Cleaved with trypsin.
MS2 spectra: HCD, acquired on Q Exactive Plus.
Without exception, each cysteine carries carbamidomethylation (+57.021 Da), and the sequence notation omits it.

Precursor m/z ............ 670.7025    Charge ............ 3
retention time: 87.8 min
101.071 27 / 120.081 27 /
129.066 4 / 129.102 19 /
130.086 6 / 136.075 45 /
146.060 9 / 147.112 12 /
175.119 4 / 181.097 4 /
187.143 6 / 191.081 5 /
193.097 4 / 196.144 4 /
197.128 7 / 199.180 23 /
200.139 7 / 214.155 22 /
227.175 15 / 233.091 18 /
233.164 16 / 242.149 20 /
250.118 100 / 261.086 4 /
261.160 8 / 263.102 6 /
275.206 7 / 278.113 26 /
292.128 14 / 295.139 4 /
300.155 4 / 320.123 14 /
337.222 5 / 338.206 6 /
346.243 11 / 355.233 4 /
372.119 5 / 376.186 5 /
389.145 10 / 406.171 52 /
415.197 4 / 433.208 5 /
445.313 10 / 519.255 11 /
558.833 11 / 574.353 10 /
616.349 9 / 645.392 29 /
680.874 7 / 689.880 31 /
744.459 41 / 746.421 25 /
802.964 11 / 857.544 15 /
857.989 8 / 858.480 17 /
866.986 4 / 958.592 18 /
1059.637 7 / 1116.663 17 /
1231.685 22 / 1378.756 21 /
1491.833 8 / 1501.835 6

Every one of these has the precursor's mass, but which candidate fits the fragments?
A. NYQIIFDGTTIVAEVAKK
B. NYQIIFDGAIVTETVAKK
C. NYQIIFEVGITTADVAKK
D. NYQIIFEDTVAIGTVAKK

A, namely NYQIIFDGTTIVAEVAKK.

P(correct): 0.99
Matched peaks: 250.118 is a2; 406.171 is b3; 136.075 is Y immonium; 744.459 is y7; 689.880 is y13²⁺; 645.392 is y6; 120.081 is F immonium; 101.071 is Q immonium; 278.113 is b2; 746.421 is y14²⁺; 199.180 is II-CO internal; 1231.685 is y12; 214.155 is QI-CO internal; 1378.756 is y13; 242.149 is QI internal; 129.102 is y1-H2O; 958.592 is y9; 1116.663 is y11; 858.480 is y16-NH3²⁺; 233.164 is IF-CO internal; 857.544 is y8; 227.175 is II internal; 320.123 is FDG internal; 292.128 is YQ internal; 147.112 is y1; 802.964 is y15²⁺; 519.255 is b4; 558.833 is y11²⁺; 346.243 is y3; 445.313 is y4; 574.353 is y5; 389.145 is b3-NH3; 616.349 is y12²⁺; 261.160 is IF internal; 1491.833 is y14; 857.989 is y16-H2O²⁺; 275.206 is y2; 200.139 is AK internal; 1059.637 is y10; 680.874 is y13-H2O²⁺; 130.086 is y1-NH3; 263.102 is FD internal; 433.208 is IFDG internal; 376.186 is IFD internal; 355.233 is QII internal; 261.086 is b2-NH3; 866.986 is y16²⁺; 300.155 is VAE internal